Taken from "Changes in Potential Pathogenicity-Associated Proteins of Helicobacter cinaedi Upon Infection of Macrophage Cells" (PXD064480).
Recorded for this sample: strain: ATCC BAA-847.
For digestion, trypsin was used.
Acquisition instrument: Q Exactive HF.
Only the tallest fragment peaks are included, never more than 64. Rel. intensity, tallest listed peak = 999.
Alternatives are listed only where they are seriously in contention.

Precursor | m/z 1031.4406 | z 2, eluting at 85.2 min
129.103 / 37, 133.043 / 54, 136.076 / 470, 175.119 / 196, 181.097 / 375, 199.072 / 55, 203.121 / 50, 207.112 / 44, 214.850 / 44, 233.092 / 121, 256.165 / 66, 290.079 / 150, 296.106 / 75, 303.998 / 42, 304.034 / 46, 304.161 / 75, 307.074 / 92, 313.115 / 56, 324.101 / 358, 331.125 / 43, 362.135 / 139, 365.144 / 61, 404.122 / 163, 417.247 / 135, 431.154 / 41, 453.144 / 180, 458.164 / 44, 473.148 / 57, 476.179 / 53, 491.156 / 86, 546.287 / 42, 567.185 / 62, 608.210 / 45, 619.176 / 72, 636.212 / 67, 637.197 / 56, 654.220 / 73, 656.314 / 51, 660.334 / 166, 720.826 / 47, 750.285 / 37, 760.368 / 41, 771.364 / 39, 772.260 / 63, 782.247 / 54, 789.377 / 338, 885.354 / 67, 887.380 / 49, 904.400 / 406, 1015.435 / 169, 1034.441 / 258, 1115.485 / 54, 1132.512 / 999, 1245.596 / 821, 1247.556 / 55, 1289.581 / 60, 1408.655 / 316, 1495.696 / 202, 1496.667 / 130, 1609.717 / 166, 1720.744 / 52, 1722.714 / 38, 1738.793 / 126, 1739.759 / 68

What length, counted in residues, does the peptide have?
Length: 16 residues.

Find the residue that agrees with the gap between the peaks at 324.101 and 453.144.
Difference 129.043, in line with glutamate (E) (residue mass 129.043).

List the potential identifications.
YC[+57.0215]ENSYLVEDENELER
Posterior probability: 0.99

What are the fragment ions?
mz,ion
175.119,y1 +R
304.161,y2 +E
417.247,y3 +L
546.287,y4 +E
660.334,y5 +N
789.377,y6 +E
904.400,y7 +D
1132.512,y9 +VE
1245.596,y10 +L
1408.655,y11 +Y
1495.696,y12 +S
1609.717,y13 +N
1738.793,y14 +E
324.101,b2 +YC[+57.0215]
453.144,b3 +E
567.185,b4 +N
654.220,b5 +S
771.364,y6-H2O
887.380,y7-NH3
1015.435,y8-H2O
1115.485,y9-NH3
1720.744,y14-H2O
636.212,b5-H2O
637.197,b5-NH3
296.106,a2
290.079,C[+57.0215]E internal
313.115,ENS-H2O internal
331.125,ENS internal
365.144,NSY internal
404.122,C[+57.0215]EN internal
491.156,C[+57.0215]ENS internal
133.043,C(cam) immonium
136.076,Y immonium